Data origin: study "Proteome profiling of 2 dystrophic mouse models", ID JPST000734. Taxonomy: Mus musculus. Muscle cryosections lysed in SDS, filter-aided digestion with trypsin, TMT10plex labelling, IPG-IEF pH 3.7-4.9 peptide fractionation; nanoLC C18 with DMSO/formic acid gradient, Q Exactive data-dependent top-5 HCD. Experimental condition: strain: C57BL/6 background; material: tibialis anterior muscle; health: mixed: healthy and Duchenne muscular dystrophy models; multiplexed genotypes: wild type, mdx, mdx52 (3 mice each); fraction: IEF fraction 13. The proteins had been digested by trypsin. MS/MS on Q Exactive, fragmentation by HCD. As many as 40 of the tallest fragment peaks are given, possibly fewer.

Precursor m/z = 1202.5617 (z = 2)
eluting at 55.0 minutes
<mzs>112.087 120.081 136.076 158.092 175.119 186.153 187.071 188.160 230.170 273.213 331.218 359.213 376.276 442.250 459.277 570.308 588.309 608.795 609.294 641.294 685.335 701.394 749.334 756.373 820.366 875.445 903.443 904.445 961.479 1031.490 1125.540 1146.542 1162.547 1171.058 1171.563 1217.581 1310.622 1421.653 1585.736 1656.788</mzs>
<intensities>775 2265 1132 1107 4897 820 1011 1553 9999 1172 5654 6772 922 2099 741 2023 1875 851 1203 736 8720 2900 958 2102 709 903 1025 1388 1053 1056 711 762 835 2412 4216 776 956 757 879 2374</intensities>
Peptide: [+229.1629]-EM[+15.9949]QDAFQNAYMELGGLGER
Reliability: probable
Chemical formula: C99[13C]4H159N26[15N]O35S2 | Mass error: +2.1 ppm | Share of listed intensity explained: 67% | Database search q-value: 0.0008 | Protein match: Sodium/potassium-transporting ATPase subunit alpha-2 (Atp1a2, Q6PIE5) | Residues: 530-548 | Taxon: Mus musculus | Order not fixed by the main ion series: M2-D4, F6-Y10, M11-E12, G14-E18
Explained peaks: 175.119 = y1 | 588.309 = y6 | 701.394 = y7 | 961.479 = y9 | 359.213 = b1 | 749.334 = b4 | 820.366 = b5 | 158.092 = y1-NH3 | 442.250 = b2-CH4SO | 570.308 = b3-CH4SO | 685.335 = b4-CH4SO | 756.373 = b5-CH4SO | 903.443 = b6-CH4SO | 331.218 = a1 | 112.087 = immonium R-NH3 | 120.081 = immonium F | 136.076 = immonium Y | 230.170 = tag ion